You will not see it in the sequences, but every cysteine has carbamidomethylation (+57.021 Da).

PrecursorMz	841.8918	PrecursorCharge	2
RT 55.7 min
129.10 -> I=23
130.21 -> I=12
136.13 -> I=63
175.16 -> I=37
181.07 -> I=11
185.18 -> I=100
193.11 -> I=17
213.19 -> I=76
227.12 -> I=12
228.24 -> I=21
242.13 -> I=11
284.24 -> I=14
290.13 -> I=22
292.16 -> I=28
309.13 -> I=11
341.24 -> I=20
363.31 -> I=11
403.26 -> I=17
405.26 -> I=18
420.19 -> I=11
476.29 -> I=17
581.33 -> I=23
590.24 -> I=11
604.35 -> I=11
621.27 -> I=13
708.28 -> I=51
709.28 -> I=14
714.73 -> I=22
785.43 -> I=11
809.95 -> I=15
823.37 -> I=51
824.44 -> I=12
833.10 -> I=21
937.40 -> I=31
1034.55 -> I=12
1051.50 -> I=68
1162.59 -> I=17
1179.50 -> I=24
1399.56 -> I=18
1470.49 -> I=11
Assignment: IVAGYQNNDSW(diox)LDR [good]
Modified residues: dioxidation on W11
Elemental formula: C72H107N21O26
Calculated mass: 1681.7696 Da
Error: -0.3 ppm
Explained intensity: 76%
Backbone bonds with an ion: 13 of 13
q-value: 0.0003
Order not shown by the fragments: none
Labelled peaks: 136.13 is Imm-Y; 175.16 is y1+; 185.18 is a2+; 213.19 is b2+; 284.24 is b3+; 290.13 is y2+; 341.24 is b4+; 403.26 is y3+; 476.29 is a5+; 581.33 is y9-H2O++; 590.24 is y9++; 604.35 is a6+; 621.27 is y4+; 708.28 is y5+; 709.28 is y5+ 13C; 785.43 is y13++; 823.37 is y6+; 824.44 is y6+ 13C; 833.10 is precursor-H2O++; 937.40 is y7+; 1034.55 is a10+; 1051.50 is y8+; 1162.59 is y9-NH3+; 1179.50 is y9+; 1399.56 is y11+

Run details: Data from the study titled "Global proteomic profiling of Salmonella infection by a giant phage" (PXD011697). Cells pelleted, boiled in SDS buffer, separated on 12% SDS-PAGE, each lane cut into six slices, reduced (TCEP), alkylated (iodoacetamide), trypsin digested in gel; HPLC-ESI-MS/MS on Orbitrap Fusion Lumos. Sample details: organism: Salmonella enterica serovar Typhimurium; material: cells; medium: M9CA medium with glucose. Proteins were subjected to digestion with trypsin. The measurements were made on Orbitrap Fusion Lumos. MS2 resolution: low (0.5 m/z tolerance).